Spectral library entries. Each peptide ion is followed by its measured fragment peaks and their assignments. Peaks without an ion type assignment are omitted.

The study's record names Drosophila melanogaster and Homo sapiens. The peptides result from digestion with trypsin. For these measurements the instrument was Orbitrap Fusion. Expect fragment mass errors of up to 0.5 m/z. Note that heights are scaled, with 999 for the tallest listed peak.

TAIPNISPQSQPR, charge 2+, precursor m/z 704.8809
145.08;85 (a2)
173.02;291 (b2)
175.08;63 (y1)
255.06;28 (y2-NH3)
272.11;101 (y2)
286.13;62 (b3)
400.12;38 (y3)
480.19;36 (b5-NH3)
487.12;39 (y4)
497.20;41 (b5)
562.31;999 (y10++)
610.22;54 (b6)
615.32;29 (y5)
618.54;90 (y11++)
712.22;548 (y6)
713.26;162 (y6 M+1)
799.27;530 (y7)
800.24;187 (y7 M+1)
904.45;84 (b9-H2O)
912.35;272 (y8)
913.35;98 (y8 M+1)
1026.33;134 (y9)
1027.36;59 (y9 M+1)
1123.39;697 (y10)
1124.42;348 (y10 M+1)
Confidence in the match: firm

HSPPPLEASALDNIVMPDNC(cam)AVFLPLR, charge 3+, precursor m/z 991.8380
175.09;155 (y1)
225.08;408 (b2)
315.11;104 (b6++)
379.77;244 (b7++)
385.18;841 (y3)
386.20;139 (y3 M+1)
415.26;184 (b8++)
494.24;316 (b10++)
498.25;378 (y4)
499.28;89 (y4 M+1)
550.66;286 (b11++)
608.33;171 (b12++)
629.26;161 (b6)
645.25;463 (y5)
646.29;158 (y5 M+1)
651.37;772 (y11++)
656.32;170 (b13-H2O++)
665.33;498 (b13++)
712.88;346 (b14-H2O++)
716.86;370 (y12++)
721.88;999 (b14++)
744.25;174 (y6)
758.22;213 (b7)
759.22;94 (b7 M+1)
762.33;115 (b15-H2O++)
771.38;146 (b15++)
815.28;186 (y7)
816.35;78 (y7 M+1)
829.25;201 (b8)
830.32;63 (b8 M+1)
836.90;99 (b16++)
898.23;87 (b9-H2O)
916.28;110 (b9)
975.41;104 (y8)
987.37;270 (b10)
988.39;154 (b10 M+1)
1089.37;165 (y9)
1090.24;115 (y9 M+1)
1100.36;129 (b11)
1101.45;64 (b11 M+1)
1215.51;76 (b12)
1216.57;67 (b12 M+1)
1301.48;529 (y11)
1302.47;293 (y11 M+1)
1432.48;152 (y12)
1433.42;95 (y12 M+1)
1531.57;73 (y13)
1532.53;67 (y13 M+1)
Confidence in the match: firm

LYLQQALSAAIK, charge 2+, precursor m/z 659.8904
277.51;999 (b2)
331.63;100 (y3)
390.51;133 (b3)
402.57;111 (y4)
456.69;316 (y9-H2O++)
471.41;30 (y5-H2O)
489.48;283 (y5)
518.47;43 (b4)
602.53;250 (y6)
646.48;26 (b5)
673.47;459 (y7)
674.43;128 (y7 M+1)
717.42;33 (b6)
783.47;104 (y8-H2O)
784.47;197 (y8-NH3)
785.45;65 (y8-NH3 M+1)
801.50;636 (y8)
802.46;207 (y8 M+1)
929.50;452 (y9)
930.43;180 (y9 M+1)
1042.54;490 (y10)
1043.50;229 (y10 M+1)
Confidence in the match: firm

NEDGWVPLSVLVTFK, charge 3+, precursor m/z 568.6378
120.00;669 (imm(F))
147.05;168 (y1)
158.88;281 (imm(W))
216.05;127 (a2)
225.93;113 (b2-H2O)
244.08;317 (b2)
294.06;178 (y2)
359.07;318 (b3)
395.13;462 (y3)
397.15;184 (y7++)
416.02;95 (b4)
494.14;236 (y4)
502.22;837 (y9++)
602.00;312 (b5)
603.01;112 (b5 M+1)
607.22;424 (y5)
608.35;220 (y5 M+1)
701.04;335 (b6)
702.07;118 (b6 M+1)
706.37;422 (y6)
793.34;999 (y7)
794.42;314 (y7 M+1)
906.34;249 (y8)
1003.42;537 (y9)
1004.43;354 (y9 M+1)
Confidence in the match: firm

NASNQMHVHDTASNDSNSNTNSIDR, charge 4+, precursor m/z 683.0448
157.02;178 (y1-H2O)
158.01;607 (a2)
175.11;543 (y1)
186.06;517 (b2)
290.08;230 (y2)
403.18;283 (y3)
490.16;448 (y4)
604.29;999 (y5)
605.31;257 (y5 M+1)
629.17;232 (b6-NH3)
697.25;212 (b13++)
705.23;566 (y6)
754.24;282 (b14++)
811.80;442 (b15++)
819.29;618 (y7)
820.30;363 (y7 M+1)
855.33;186 (b16++)
906.23;405 (y8)
907.25;197 (y8 M+1)
912.26;386 (b17++)
956.00;174 (b18++)
1020.24;205 (y9)
Confidence in the match: firm